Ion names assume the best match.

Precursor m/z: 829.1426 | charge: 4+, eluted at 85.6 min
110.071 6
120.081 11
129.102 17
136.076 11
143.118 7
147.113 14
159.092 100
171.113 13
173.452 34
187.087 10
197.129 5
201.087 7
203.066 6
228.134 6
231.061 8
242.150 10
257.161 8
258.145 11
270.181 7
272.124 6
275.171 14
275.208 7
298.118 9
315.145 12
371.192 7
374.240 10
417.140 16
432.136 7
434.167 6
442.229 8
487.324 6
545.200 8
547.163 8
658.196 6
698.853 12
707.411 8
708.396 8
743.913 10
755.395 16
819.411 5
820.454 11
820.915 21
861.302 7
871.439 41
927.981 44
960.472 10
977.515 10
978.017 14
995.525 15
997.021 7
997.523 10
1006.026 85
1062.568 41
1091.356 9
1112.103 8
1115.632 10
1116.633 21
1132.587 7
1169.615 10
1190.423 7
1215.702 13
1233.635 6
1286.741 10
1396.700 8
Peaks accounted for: imm. H 110.071, y1-18 129.102, imm. Y 136.076, y1 147.113, imm. W 159.092, a2 203.066, internal VQ 228.134, b2 231.061, y2-18 257.161, y2-17 258.145, internal VIG 270.181, y2 275.171, internal WQ 315.145, y3 374.240, b3 417.140, internal DDNS 432.136, y4 487.324, b4 545.200, y11^2 698.853, y12^2 755.395, y13^2 820.915, y14^2 871.439, y15^2 927.981, y16^2 977.515, y16^2 isotope 978.017, y8 995.525, y17-18^2 997.021, y17-18^2 isotope 997.523, y17^2 1006.026, y18^2 1062.568, b9 1091.356, y19^2 1112.103, y9 1132.587, y20^2 1169.615, b10 1190.423, y10 1233.635, y11 1396.700
Shortlist:
1) DDWQDDNSDVIGVLTMIYTHHQNELVQK | 99%
Modifications: none
Molecular formula: C143H217N39O50S
Precursor mass error: +1.7 ppm
Backbone bonds with an ion: 20 of 27
Protein: Putative nickel-responsive regulator (nikR, A0AA86DZP7)
Taxon: Sulfurospirillum multivorans
Another precursor seems to contribute: GLAEAVNELEELLKK/2 at m/z 828.47, with b2 171.113, b3 242.150, y2 275.208, b4 371.192, b5 442.229, y9 1115.632

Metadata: Species listed for the study: Sulfurospirillum multivorans and Sulfurospirillum cavolei NBRC 109482. Conditions of this sample: material: cells; extract: crude extract, short SDS gel cleanup. The peptides come from proteins digested with trypsin. Run on Orbitrap Fusion, fragmented with HCD.